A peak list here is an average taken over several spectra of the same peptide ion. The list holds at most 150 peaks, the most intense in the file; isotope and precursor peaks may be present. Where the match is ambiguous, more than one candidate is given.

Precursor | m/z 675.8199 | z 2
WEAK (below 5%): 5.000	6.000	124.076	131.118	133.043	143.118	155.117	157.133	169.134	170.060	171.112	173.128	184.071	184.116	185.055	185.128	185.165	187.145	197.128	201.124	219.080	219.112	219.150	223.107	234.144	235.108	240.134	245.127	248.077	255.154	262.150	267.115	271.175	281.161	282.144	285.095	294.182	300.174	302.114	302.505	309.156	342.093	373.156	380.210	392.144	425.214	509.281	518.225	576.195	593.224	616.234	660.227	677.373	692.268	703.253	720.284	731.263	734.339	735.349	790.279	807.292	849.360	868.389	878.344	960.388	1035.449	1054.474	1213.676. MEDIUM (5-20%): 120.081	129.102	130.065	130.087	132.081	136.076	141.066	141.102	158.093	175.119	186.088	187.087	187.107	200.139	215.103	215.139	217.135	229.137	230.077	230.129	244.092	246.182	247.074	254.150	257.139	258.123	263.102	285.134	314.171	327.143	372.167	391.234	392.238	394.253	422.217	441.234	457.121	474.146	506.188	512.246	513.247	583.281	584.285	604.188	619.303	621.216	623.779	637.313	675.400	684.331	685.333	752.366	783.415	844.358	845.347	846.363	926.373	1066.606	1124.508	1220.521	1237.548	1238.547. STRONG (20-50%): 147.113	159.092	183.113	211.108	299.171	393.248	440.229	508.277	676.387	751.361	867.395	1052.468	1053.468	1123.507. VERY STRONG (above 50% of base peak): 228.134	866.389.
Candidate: INAWDNEDFVK
Reliability: 99%
Formula: C61H87N15O20
Monoisotopic mass: 1349.6252 Da
Bond coverage: 10 of 10
Protein: Probable hydrolase YcaC (ycaC, P21367)
Location: 88-98
Protein's organism: Escherichia coli
Order not shown by the fragments: none
Interpreted peaks:
- y1, 147.113
- y2, 246.182
- y3, 393.248
- y4, 508.277
- y5, 637.313
- y6, 751.361
- y7, 866.389
- y8, 1052.468
- y9, 1123.507
- y10, 1237.548
- b2, 228.134
- b3, 299.171
- y1-H2O, 129.102
- y1-NH3, 130.087
- y5-H2O, 619.303
- y6-NH3, 734.339
- y7-NH3, 849.360
- y8-NH3, 1035.449
- y8-NH3²⁺, 518.225
- y10-NH3, 1220.521
- b2-NH3, 211.108
- b3-H2O, 281.161
- b3-NH3, 282.144
- a2, 200.139
- a3, 271.175
- internal-NA-CO, 158.093
- internal-NA, 186.088
- internal-DN, 230.077
- internal-AW-CO, 230.129
- internal-DF-CO, 235.108
- internal-NE, 244.092
- internal-AW, 258.123
- internal-DF, 263.102
- internal-WD, 302.114
- internal-NAW, 372.167
- internal-AWD, 373.156
- internal-EDF, 392.144
- internal-DNED, 474.146
- internal-NEDF, 506.188
- immonium F, 120.081
- immonium W, 159.092
- b2 iso1, 229.137
- b3 iso1, 300.174
- y3 iso1, 394.253
- y4 iso1, 509.281
- y6-NH3 iso1, 735.349
- y6 iso1, 752.366
- y7 iso1, 867.395
- y7 iso2, 868.389
- y8 iso1, 1053.468
- y8 iso2, 1054.474
- y9 iso1, 1124.508
- y10 iso1, 1238.547

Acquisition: Sample source (organism): Escherichia coli. Frag. method: HCD.